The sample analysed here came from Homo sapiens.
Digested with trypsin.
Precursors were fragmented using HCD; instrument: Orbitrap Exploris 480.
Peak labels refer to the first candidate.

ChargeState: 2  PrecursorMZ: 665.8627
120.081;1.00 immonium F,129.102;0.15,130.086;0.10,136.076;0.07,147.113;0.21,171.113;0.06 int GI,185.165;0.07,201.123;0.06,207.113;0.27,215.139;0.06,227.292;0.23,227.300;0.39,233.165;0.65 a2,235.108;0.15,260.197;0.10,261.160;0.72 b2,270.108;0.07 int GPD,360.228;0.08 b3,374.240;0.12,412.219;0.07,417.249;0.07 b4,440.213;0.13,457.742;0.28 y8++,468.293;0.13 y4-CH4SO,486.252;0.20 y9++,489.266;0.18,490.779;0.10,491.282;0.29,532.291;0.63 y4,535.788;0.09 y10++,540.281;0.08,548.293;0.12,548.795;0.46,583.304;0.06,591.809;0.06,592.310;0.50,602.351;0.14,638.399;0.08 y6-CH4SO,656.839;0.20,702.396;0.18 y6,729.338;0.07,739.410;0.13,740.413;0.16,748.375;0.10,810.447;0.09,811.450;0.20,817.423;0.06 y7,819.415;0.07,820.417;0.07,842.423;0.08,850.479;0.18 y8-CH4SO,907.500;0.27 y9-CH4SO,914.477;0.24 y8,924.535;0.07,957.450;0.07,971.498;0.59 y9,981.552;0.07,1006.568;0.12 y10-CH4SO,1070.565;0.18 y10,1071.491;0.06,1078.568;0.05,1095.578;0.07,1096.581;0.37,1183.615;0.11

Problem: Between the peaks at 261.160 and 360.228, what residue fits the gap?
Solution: They sit 99.068 apart, and that matches valine (V) (residue mass 99.068).

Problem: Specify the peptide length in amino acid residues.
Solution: 12 residues.

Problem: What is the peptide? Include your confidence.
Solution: FLVGPDGIPIM[+15.9949]R (prob. 99%)

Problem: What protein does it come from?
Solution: Glutathione peroxidase 3 (GPX3, P22352), residues 186 to 197.

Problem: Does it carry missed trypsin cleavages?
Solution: No, none.